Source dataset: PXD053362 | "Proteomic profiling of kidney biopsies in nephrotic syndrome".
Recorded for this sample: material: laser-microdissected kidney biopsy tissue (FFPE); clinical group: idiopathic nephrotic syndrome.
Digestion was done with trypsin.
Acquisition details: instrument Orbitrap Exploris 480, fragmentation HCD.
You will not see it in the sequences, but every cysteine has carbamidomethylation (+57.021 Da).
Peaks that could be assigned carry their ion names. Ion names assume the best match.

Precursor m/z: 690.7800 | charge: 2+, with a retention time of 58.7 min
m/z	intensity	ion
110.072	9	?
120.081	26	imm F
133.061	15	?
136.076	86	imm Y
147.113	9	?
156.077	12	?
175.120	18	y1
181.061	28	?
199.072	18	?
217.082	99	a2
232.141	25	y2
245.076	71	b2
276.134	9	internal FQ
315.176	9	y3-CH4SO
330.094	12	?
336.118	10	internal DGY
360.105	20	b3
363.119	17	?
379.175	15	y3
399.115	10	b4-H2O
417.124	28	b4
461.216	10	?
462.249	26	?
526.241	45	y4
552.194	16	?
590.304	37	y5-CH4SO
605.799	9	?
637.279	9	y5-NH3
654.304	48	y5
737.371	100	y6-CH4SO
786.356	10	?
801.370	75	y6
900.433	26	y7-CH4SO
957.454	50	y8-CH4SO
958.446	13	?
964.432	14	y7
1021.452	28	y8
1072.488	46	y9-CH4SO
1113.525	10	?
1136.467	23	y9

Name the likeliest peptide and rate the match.
DEDGYFQFM(ox)GR [almost certain]

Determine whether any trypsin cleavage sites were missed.
The peptide contains none.

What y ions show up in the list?
y1, y2, y3, y4, y5, y6, y7, y8 and y9.

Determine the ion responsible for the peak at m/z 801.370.
The annotation at m/z 801.370 is y6, which stands for the last 6 residues (FQFMGR), charge 1+.